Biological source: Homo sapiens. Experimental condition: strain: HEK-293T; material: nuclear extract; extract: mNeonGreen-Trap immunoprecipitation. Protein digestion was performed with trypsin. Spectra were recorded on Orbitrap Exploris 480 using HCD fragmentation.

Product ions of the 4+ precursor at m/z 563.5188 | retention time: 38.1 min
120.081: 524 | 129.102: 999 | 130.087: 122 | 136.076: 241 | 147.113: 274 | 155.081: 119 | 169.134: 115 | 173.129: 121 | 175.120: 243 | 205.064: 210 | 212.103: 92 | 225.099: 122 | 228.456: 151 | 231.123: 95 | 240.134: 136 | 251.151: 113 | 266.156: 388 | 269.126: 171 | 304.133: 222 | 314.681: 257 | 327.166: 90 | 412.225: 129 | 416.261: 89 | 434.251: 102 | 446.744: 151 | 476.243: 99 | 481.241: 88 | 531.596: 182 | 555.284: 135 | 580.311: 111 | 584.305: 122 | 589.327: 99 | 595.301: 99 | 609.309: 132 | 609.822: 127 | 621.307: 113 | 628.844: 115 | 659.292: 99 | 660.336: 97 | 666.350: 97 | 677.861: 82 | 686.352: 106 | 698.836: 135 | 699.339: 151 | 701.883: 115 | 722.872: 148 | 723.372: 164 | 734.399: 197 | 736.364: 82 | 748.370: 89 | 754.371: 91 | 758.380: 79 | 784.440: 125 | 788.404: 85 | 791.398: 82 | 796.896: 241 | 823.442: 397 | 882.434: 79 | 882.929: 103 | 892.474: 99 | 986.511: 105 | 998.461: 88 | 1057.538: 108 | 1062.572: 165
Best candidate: M(ox)GVSPGNPVDSHAYPHIQNSK [almost certain]
Modifications: oxidation on M1; Elemental formula: C96H147N29O32S; Theoretical neutral mass: 2250.0488 Da; Explained intensity: 45%; Bond coverage: 12 of 20; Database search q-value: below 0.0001; Species: Homo sapiens; Precursor neutral mass: 2250.046 Da
Peak annotations: 129.102 y1-H2O+ | 130.087 y1-NH3+ | 136.076 imm. Y | 147.113 y1+ | 205.064 b2+ | 240.134 b3-CH4SO+ | 269.126 int PGN | 304.133 b3+ | 327.166 b4-CH4SO+ | 412.225 y7++ | 476.243 y4+ | 481.241 b6-CH4SO+ | 531.596 y14+++ | 589.327 y5+ | 659.292 b7+ | 698.836 y12++ | 699.339 y12++ M+1 | 748.370 y13++ | 796.896 y14++ | 823.442 y7+ | 882.434 y16++ | 882.929 y16++ M+1 | 986.511 y8+ | 1057.538 y9+